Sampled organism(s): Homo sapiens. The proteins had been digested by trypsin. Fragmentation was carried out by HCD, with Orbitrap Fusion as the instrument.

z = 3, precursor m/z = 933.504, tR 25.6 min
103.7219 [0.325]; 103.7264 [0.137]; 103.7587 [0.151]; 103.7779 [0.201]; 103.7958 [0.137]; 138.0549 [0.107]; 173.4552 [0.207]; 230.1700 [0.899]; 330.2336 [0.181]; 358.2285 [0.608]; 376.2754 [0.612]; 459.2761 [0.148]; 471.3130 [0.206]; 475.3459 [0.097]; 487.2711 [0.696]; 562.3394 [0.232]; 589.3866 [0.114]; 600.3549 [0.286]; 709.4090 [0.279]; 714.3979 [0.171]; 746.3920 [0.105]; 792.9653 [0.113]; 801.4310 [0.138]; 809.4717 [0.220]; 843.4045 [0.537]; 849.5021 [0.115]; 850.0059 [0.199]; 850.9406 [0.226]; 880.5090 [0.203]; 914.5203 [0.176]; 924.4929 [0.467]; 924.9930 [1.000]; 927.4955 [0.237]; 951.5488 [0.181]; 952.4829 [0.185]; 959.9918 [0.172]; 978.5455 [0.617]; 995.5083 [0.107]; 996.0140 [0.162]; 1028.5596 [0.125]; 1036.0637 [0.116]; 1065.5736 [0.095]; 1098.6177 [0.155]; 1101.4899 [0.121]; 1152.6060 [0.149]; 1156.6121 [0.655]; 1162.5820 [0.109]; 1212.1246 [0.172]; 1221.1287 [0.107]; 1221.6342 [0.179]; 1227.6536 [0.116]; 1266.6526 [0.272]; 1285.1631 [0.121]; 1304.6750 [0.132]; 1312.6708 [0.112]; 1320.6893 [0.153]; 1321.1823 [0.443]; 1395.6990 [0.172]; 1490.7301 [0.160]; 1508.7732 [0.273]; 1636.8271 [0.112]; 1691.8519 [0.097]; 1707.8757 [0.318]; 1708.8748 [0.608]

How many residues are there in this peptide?
Number of residues: 19.

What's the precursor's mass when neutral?
First m/z − 1.00728, then × 3: 2797.490 Da.

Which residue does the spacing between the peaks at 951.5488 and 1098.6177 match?
Observed difference: 147.0689. Matching residue: phenylalanine (F). Residue mass: 147.0684.

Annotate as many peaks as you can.
230.1700 (cleaved tag) | 330.2336 (a1) | 358.2285 (b1) | 376.2754 (y1) | 459.2761 (a2) | 475.3459 (y2) | 487.2711 (b2) | 589.3866 (y3) | 792.9653 (y10++) | 809.4717 (y5) | 843.4045 (b6) | 849.5021 (y11++) | 850.0059 (y11++ isotope) | 850.9406 (b11++) | 880.5090 (y6) | 927.4955 (prec-H2O+++) | 951.5488 (y7) | 959.9918 (b13++) | 978.5455 (y13++) | 995.5083 (b14++) | 996.0140 (b14++ isotope) | 1036.0637 (y14++) | 1098.6177 (y8) | 1101.4899 (b8) | 1156.6121 (y17++) | 1162.5820 (b17++) | 1221.1287 (y18++) | 1221.6342 (y18++ isotope) | 1227.6536 (y9)

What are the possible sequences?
{"[TMT6plex]-QEPGSN[Deamidated]EEIK[TMT6plex]EFAAGYNVK[TMT6plex]": "90%"}

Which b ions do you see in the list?
b1, b2, b6, b8, b11, b13, b14 and b17.

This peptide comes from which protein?
Phospholipid hydroperoxide glutathione peroxidase GPX4 (GPX4, P36969), residues 108 to 126.

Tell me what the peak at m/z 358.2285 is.
It is b1 at m/z 358.2285: the first residue (Q), charge 1+.

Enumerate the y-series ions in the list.
y1, y2, y3, y5, y6, y7, y8, y9, y10, y11, y13, y14, y17 and y18.